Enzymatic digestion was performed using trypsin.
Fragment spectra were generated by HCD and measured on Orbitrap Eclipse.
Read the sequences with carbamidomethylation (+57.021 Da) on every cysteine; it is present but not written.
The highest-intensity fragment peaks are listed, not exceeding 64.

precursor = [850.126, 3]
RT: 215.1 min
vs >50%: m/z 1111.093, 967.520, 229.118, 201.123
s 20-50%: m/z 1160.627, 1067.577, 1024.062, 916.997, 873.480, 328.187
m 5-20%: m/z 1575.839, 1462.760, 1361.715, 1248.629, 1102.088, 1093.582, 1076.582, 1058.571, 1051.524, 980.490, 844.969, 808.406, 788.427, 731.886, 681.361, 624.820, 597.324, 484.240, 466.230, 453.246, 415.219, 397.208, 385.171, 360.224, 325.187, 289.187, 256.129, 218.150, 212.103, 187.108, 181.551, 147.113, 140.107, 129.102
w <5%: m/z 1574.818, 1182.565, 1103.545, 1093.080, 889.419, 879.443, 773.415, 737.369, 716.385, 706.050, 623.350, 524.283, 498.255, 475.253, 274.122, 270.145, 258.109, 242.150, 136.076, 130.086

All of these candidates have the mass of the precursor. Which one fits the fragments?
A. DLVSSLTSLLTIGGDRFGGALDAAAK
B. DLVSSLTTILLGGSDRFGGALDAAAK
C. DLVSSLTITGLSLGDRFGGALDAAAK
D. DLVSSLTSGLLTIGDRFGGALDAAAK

DLVSSLTSGLLTIGDRFGGALDAAAK, listed as D. Match counts for b and y ions: 20 for A, 17 for B, 21 for C and 27 for D.

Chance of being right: 0.99
Labelled peaks:
  129.10 y1-H2O
  130.09 y1-NH3
  147.11 y1
  187.11 internal VS
  201.12 a2
  218.15 y2
  229.12 b2
  242.15 internal GAL
  258.11 internal DAA
  289.19 y3
  328.19 b3
  360.22 y4
  397.21 b4-H2O
  415.22 b4
  475.25 y5
  484.24 b5-H2O
  597.32 b6-H2O
  624.82 y13++
  681.36 y14++
  716.39 b7
  731.89 y15++
  773.42 y9
  788.43 y16++
  844.97 y17++
  873.48 y18++
  917.00 b18++
  967.52 y20++
  1024.06 y21++
  1058.57 y11-H2O
  1067.58 y22++
  1076.58 y11
  1102.09 y23-H2O++
  1111.09 y23++
  1160.63 y24++
  1248.63 y13
  1361.72 y14
  1462.76 y15
  1575.84 y16
Probable second peptide in the scan: LCYVALDFEQEMATAASSSSLEK (3+), giving b2 274.12, y7 737.37, y8 808.41, y9 879.44, y10 980.49, y11 1051.52, y12 1182.57